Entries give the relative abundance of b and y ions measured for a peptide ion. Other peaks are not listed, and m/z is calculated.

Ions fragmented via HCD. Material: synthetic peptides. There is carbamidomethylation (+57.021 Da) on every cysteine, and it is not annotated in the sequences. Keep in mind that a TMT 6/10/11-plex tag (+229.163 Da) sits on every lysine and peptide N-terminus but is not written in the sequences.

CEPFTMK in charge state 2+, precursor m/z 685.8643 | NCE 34
376.276,609 (y_1)
390.201,509 (b_1)
507.316,240 (y_2)
519.243,989 (b_2)
608.364,220 (y_3)
616.296,40 (b_3)
755.432,100 (y_4)
763.365,150 (b_4)
852.485,999 (y_5)
864.412,120 (b_5)
981.528,120 (y_6)
995.453,110 (b_6)

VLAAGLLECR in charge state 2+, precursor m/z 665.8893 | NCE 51
175.119,619 (y_1)
329.239,999 (b_1)
335.150,509 (y_2)
442.323,659 (b_2)
464.192,40 (y_3)
513.360,679 (b_3)
577.276,30 (y_4)
584.397,460 (b_4)
641.418,759 (b_5)
747.382,30 (y_6)
754.502,80 (b_6)
818.419,20 (y_7)
889.456,20 (y_8)
1002.540,20 (y_9)

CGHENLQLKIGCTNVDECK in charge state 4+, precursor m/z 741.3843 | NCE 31
268.657,40 (y_2++)
292.644,110 (b_3++)
333.178,20 (y_3++)
357.166,190 (b_4++)
376.276,260 (y_1)
390.201,20 (b_1)
414.187,629 (b_5++)
447.222,30 (b_2)
470.729,390 (b_6++)
513.622,370 (b_9+++)
534.758,410 (b_7++)
536.306,519 (y_2)
551.317,220 (b_10+++)
570.324,90 (b_11+++)
584.281,130 (b_3)
591.300,110 (b_8++)
623.667,70 (b_12+++)
657.350,80 (b_13+++)
665.349,480 (y_3)
695.364,250 (b_14+++)
713.324,100 (b_4)
728.387,160 (b_15+++)
766.729,130 (b_16+++)
769.929,450 (b_9++)
780.376,999 (y_4)
809.744,20 (b_17+++)
826.471,280 (b_10++)
854.982,170 (b_11++)
879.444,200 (y_5)
891.468,250 (y_11++)
940.451,90 (b_6)
948.010,290 (y_12++)
985.521,60 (b_13++)
993.487,100 (y_6)
1012.039,210 (y_13++)
1042.543,330 (b_14++)
1092.077,80 (b_15++)
1094.535,70 (y_7)
1125.603,40 (y_15++)
1149.590,70 (b_16++)
1181.594,30 (b_8)
1311.587,90 (y_9)
1424.671,60 (y_10)

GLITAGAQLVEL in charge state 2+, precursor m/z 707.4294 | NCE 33
132.102,42 (y_1)
261.145,83 (y_2)
287.192,28 (b_1)
360.213,55 (y_3)
400.276,55 (b_2)
513.360,236 (b_3)
601.356,42 (y_5)
614.407,208 (b_4)
672.393,361 (y_6)
685.445,430 (b_5)
742.466,680 (b_6)
813.503,444 (b_7)
941.562,999 (b_8)
1054.646,361 (b_9)
1153.714,139 (b_10)

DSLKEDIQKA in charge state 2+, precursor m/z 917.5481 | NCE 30
345.197,250 (b_1)
432.229,50 (b_2)
447.313,200 (y_2)
516.310,20 (b_5++)
545.313,60 (b_3)
573.824,120 (b_6++)
575.371,120 (y_3)
630.366,20 (b_7++)
645.395,60 (y_7++)
688.456,390 (y_4)
694.395,40 (b_8++)
701.937,50 (y_8++)
745.453,999 (y_9++)
803.482,110 (y_5)
873.024,400 (b_9++)
902.571,140 (b_4)
932.525,100 (y_6)
1031.614,60 (b_5)
1146.641,330 (b_6)
1259.725,50 (b_7)
1289.783,40 (y_7)
1387.783,40 (b_8)
1402.867,20 (y_8)
1489.899,50 (y_9)

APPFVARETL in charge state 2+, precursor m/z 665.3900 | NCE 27
233.150,30 (y_2)
301.207,999 (b_1)
398.260,40 (b_2)
466.764,20 (y_8++)
484.798,120 (b_7++)
515.290,539 (y_9++)
549.319,80 (b_8++)
589.330,20 (y_5)
599.843,80 (b_9++)
642.381,60 (b_4)
741.450,50 (b_5)
812.487,20 (b_6)
932.520,40 (y_8)
1029.573,420 (y_9)

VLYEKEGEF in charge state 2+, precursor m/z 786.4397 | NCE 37
166.086,50 (y_1)
329.239,999 (b_1)
442.323,749 (b_2)
546.347,130 (b_5++)
605.386,380 (b_3)
610.868,230 (b_6++)
639.379,180 (b_7++)
703.900,490 (b_8++)
734.429,519 (b_4)
838.451,529 (y_5)
967.493,370 (y_6)
1130.557,589 (y_7)
1243.641,849 (y_8)

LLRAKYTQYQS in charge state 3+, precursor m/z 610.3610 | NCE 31
106.050,167 (y_1)
234.108,416 (y_2)
306.723,250 (b_3++)
343.254,167 (b_1)
397.172,167 (y_3)
520.871,167 (b_5++)
602.403,167 (b_6++)
652.926,250 (b_7++)
716.956,999 (b_8++)
743.914,167 (y_10++)
798.487,750 (b_9++)
862.517,167 (b_10++)

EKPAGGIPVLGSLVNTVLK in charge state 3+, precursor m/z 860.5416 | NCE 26
376.276,999 (y_1)
489.360,666 (y_2)
556.347,666 (b_7++)
654.408,666 (b_9++)
689.476,333 (y_4)
710.950,666 (b_10++)
782.977,666 (b_12++)
803.519,666 (y_5)
839.519,999 (b_13++)
889.053,333 (b_14++)
902.587,333 (y_6)
1111.688,333 (b_7)
1159.725,333 (y_9)

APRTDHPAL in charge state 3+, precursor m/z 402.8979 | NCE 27
132.102,10 (y_1)
203.139,10 (y_2)
300.192,90 (y_3)
385.722,360 (b_5++)
453.743,40 (y_8++)
454.251,999 (b_6++)
502.777,20 (b_7++)
538.296,40 (b_8++)

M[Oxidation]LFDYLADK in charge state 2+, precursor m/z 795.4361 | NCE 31
376.276,999 (y_1)
377.206,200 (b_1)
490.290,120 (b_2)
491.303,180 (y_2)
562.340,210 (y_3)
637.358,90 (b_3)
675.424,140 (y_4)
752.385,330 (b_4)
838.487,609 (y_5)
915.448,80 (b_5)
953.514,180 (y_6)
1028.532,90 (b_6)
1099.570,70 (b_7)
1100.583,210 (y_7)
1213.667,180 (y_8)
1214.596,250 (b_8)

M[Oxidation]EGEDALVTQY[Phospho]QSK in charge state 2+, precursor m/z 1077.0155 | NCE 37
376.276,959 (y_1)
377.206,230 (b_1)
463.308,999 (y_2)
506.248,130 (b_2)
563.270,40 (b_3)
591.366,539 (y_3)
692.312,80 (b_4)
807.339,310 (b_5)
834.396,380 (y_4)
878.376,210 (b_6)
991.460,170 (b_7)
1063.502,769 (y_6)
1090.529,120 (b_8)
1162.571,260 (y_7)
1191.576,60 (b_9)
1275.655,120 (y_8)
1346.692,250 (y_9)
1461.719,50 (y_10)
1647.783,50 (y_12)

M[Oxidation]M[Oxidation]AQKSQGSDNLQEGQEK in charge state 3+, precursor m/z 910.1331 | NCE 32
376.276,571 (y_1)
377.206,143 (b_1)
505.318,285 (y_2)
690.398,999 (y_4)
777.886,571 (b_10++)
819.441,714 (y_5)
834.908,143 (b_11++)
891.450,428 (b_12++)
947.500,571 (y_6)
955.479,285 (b_13++)
1003.531,143 (y_14++)
1020.001,285 (b_14++)
1048.511,143 (b_15++)
1060.584,285 (y_7)
1067.561,143 (y_15++)
1103.079,285 (y_16++)
1174.627,856 (y_8)
1176.597,143 (y_17++)
1289.653,143 (y_9)
1433.707,143 (y_11)